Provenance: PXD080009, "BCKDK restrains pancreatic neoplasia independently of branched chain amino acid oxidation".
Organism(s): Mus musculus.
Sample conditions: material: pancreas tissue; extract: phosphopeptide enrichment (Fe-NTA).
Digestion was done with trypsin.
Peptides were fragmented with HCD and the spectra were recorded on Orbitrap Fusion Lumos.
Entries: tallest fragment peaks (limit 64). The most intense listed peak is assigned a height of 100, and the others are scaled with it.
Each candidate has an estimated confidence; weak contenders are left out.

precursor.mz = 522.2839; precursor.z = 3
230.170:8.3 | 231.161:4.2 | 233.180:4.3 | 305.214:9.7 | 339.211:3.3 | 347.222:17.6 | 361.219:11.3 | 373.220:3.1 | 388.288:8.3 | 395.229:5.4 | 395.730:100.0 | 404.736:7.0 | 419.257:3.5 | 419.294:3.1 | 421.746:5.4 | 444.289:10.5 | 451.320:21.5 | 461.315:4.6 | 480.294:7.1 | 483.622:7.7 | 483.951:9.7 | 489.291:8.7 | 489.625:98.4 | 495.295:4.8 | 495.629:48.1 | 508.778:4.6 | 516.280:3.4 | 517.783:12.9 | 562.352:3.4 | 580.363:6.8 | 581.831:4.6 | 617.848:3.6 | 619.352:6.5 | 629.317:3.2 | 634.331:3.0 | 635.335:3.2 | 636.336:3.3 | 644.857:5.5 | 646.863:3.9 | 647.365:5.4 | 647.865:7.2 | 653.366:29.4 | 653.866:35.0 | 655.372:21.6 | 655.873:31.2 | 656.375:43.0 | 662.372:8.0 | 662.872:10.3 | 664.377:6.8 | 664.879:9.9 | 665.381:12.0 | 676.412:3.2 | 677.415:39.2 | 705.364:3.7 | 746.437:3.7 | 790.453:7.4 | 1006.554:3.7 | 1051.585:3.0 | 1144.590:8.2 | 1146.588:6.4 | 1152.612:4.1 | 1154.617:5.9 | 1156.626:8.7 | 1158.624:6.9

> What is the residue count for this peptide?
It contains 7 residues.

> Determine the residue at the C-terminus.
That is lysine (K).

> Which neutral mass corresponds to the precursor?
First m/z − 1.00728, then × 3: 1563.830 Da.

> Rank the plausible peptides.
1) [TMTpro]-RPYS[Phospho]PEK[TMTpro] [0.98]

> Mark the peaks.
* 395.730 = b4-H3PO4^2+
* 489.625 = precursor-H3PO4^3+
* 677.415 = y3
* 451.320 = y1
* 361.219 = b3^2+
* 305.214 = cleaved tag
* 790.453 = b4-H3PO4
* 580.363 = y2
* 508.778 = b6-H3PO4^2+
* 461.315 = b1
* 231.161 = b1^2+
* 746.437 = y4-H3PO4
* 1006.554 = y6-H3PO4
* 516.280 = precursor-H2O^3+
* 562.352 = y2-H2O
* 339.211 = y3^2+